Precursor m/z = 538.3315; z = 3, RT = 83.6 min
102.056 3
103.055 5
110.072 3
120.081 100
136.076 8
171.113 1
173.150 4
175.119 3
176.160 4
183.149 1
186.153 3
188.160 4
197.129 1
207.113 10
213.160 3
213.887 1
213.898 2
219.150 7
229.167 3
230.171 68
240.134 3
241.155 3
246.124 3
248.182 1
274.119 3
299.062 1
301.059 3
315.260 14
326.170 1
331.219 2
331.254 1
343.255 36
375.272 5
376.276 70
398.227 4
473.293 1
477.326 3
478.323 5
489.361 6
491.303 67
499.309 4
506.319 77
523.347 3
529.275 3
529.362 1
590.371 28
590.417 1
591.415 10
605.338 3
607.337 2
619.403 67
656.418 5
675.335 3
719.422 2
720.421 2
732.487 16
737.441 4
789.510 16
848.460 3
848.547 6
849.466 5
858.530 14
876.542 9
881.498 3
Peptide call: (tmt)-IYIIGSFVDK(tmt)
How sure: almost certain
Next best: none found
PTMs: a TMT 6/10/11-plex tag on the N-terminus and a TMT 6/10/11-plex tag on K10
Formula: C72[13C]8H127N13[15N]2O19
Calculated monoisotopic mass: 1611.9642 Da
Mass error: +5.3 ppm
Explained intensity: 81%
From protein: tRNA methyltransferase 10 homolog C (Trmt10c, Q3UFY8)
Position in protein: 301-310
Organism: Mus musculus
Precursor neutral mass: 1611.973 Da
Order not shown by the fragments: none
Assignments: 120.08 imm F, 136.08 imm Y, 171.11 internal IG, 230.17 tag ion, 315.26 a1, 343.26 b1, 376.28 y1, 473.29 y2-H2O, 478.32 a2, 491.30 y2, 506.32 b2, 590.37 y3, 619.40 b3, 720.42 y4-NH3, 732.49 b4, 737.44 y4, 789.51 b5, 848.55 a6, 858.53 b6-H2O, 876.54 b6, 881.50 y6

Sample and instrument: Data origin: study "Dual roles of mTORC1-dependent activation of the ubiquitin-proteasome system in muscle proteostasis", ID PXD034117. Organism: Mus musculus. Conditions of this sample: material: skeletal muscle. For digestion, trypsin was used. Spectra were acquired on Q Exactive HF.